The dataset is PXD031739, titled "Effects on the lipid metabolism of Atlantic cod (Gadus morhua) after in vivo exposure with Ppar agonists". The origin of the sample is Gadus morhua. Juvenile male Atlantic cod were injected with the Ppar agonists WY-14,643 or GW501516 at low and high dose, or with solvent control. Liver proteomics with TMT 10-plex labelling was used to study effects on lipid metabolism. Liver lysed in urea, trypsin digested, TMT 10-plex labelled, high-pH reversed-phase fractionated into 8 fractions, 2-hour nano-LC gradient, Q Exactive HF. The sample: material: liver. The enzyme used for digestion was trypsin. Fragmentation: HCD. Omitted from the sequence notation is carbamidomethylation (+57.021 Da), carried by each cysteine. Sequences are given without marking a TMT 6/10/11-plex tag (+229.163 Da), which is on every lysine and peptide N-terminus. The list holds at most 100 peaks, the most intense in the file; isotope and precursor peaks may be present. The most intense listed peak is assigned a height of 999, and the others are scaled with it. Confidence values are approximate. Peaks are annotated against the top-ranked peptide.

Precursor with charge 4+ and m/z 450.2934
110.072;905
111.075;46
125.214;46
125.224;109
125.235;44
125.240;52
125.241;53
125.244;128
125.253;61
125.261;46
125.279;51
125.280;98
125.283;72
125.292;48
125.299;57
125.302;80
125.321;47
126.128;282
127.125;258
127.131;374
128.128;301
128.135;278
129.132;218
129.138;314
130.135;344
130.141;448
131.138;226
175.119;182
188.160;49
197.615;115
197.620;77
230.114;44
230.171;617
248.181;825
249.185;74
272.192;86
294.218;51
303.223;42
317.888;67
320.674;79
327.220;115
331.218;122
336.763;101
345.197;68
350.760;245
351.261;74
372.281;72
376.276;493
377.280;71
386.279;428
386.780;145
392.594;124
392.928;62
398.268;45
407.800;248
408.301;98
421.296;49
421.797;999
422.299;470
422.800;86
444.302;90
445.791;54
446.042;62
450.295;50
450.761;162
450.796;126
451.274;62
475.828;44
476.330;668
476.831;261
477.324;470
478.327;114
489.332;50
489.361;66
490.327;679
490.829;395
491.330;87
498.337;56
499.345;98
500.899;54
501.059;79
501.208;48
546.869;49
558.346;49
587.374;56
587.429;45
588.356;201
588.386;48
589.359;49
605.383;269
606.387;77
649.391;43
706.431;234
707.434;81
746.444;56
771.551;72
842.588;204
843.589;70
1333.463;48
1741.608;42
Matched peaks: 421.80 = b4 2+, 110.07 = Imm-H, 490.33 = b5 2+, 230.17 = tag ion, 376.28 = y1, 422.30 = b4 2+ isotope, 477.32 = y2, 130.14 = reporter ion, 386.28 = b3 2+, 490.83 = b5 2+ isotope, 127.13 = reporter ion, 130.14 = reporter ion, 129.14 = reporter ion, 128.13 = reporter ion, 126.13 = reporter ion, 128.14 = reporter ion, 605.38 = y3, 127.13 = reporter ion, 350.76 = b2 2+, 706.43 = y4, 131.14 = reporter ion, 129.13 = reporter ion, 842.59 = b4, 588.36 = y3-NH3, 386.78 = b3 2+ isotope, 327.22 = b5 3+, 478.33 = y2 isotope, 491.33 = b5 2+ 2nd isotope, 422.80 = b4 2+ 2nd isotope, 707.43 = y4 isotope, 606.39 = y3 isotope, 351.26 = b2 2+ isotope, 771.55 = b3, 377.28 = y1 isotope, 843.59 = b4 isotope, 446.04 = precursor-NH3 4+, 587.37 = y3-H2O, 445.79 = precursor-H2O 4+, 294.22 = b1 2+, 450.30 = precursor 4+, 589.36 = y3-NH3 isotope, 546.87 = b6 2+, 588.39 = b7-H2O 2+, 111.08 = Imm-H isotope, 587.43 = b1, 230.11 = int(TQ)
Candidate sequences:
  KIAAHLTQTK [high, 99%]
Modified residues: only the fixed ones | Mass error: +0.0 ppm | Explained intensity: 66% | Backbone bonds with an ion: 9 of 9 | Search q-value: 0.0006 | Protein match: Cellular retinoic acid-binding protein 1 (RBP2, A0A8C4ZH61) | Residues: 32-41 | Organism: Gadus morhua | Observed mass: 1797.144 Da | Stretches of unproven order: none